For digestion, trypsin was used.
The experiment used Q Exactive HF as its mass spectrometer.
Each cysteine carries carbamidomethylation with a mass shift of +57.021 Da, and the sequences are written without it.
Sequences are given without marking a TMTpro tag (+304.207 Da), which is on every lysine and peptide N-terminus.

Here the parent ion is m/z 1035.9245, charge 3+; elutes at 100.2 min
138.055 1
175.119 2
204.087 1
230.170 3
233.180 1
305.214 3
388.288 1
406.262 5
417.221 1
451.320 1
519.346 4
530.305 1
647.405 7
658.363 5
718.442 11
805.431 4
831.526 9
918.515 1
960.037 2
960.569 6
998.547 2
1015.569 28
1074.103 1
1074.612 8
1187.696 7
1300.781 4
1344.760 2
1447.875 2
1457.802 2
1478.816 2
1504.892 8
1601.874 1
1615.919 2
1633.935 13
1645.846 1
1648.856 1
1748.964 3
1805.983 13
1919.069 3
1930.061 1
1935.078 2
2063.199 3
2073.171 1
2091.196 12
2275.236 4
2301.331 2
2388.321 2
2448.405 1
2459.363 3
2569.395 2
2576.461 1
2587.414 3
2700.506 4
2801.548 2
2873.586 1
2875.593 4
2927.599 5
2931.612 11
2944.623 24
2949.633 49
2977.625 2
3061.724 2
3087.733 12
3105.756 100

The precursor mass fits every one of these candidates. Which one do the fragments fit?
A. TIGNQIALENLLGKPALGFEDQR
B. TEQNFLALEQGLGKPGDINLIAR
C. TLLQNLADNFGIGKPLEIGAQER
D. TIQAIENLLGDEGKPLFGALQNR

Result: D, TIQAIENLLGDEGKPLFGALQNR. Matching the b and y ions to the spectrum gives 7 for A, 5 for B, 6 for C and 33 for D.

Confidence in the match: very strong, 99%
Ion assignments:
mz,ion
175.119,y1
305.214,tag ion
406.262,b1
417.221,y3
519.346,b2
530.305,y4
647.405,b3
658.363,y6
718.442,b4
805.431,y7
831.526,b5
918.515,y8
960.037,y15++
960.569,b6
998.547,y9-NH3
1015.569,y9
1074.612,b7
1187.696,b8
1300.781,b9
1447.875,y10
1457.802,b22-NH3++
1504.892,y11
1601.874,b12
1615.919,y12-H2O
1633.935,y12
1748.964,y13
1805.983,y14
1919.069,y15
2063.199,a14
2073.171,b14-H2O
2091.196,b14
2275.236,y18
2301.331,b16
2388.321,y19
2448.405,b17
2459.363,y20
2569.395,y21-H2O
2576.461,b19
2587.414,y21
2700.506,y22
3105.756,parent